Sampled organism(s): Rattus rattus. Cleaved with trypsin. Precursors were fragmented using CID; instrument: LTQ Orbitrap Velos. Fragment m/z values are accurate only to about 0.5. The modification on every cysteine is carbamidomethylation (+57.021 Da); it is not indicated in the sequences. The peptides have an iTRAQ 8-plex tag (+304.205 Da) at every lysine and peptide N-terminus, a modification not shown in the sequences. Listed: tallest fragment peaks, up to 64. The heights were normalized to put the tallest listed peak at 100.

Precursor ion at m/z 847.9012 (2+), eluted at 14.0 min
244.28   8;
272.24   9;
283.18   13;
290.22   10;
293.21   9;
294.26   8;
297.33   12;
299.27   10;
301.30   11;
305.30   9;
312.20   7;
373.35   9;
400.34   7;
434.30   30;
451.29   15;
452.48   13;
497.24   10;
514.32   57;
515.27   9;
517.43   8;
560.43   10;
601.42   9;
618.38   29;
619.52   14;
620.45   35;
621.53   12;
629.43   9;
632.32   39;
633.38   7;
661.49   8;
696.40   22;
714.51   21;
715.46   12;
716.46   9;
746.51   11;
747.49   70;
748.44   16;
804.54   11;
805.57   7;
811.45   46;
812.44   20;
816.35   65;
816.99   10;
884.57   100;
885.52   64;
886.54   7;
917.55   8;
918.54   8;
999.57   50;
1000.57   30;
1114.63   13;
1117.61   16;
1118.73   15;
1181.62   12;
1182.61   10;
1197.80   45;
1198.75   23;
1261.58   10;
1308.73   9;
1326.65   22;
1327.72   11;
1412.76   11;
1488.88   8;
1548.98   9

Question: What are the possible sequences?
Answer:
* EM(ox)DDGLAEGGPQR (prob. 0.99)

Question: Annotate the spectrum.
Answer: y3 (400.34); b1 (434.30); y5-NH3 (497.24); y5 (514.32); y5 13C (515.27); b3 (696.40); y7 (714.51); y7 13C (715.46); b4 (811.45); b4 13C (812.44); y9 (884.57); y9 13C (885.52); y10 (999.57); y10 13C (1000.57); y11 (1114.63); b8 (1181.62); b8 13C (1182.61); y12 (1261.58)

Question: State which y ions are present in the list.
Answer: y3, y5, y7, y9, y10, y11 and y12.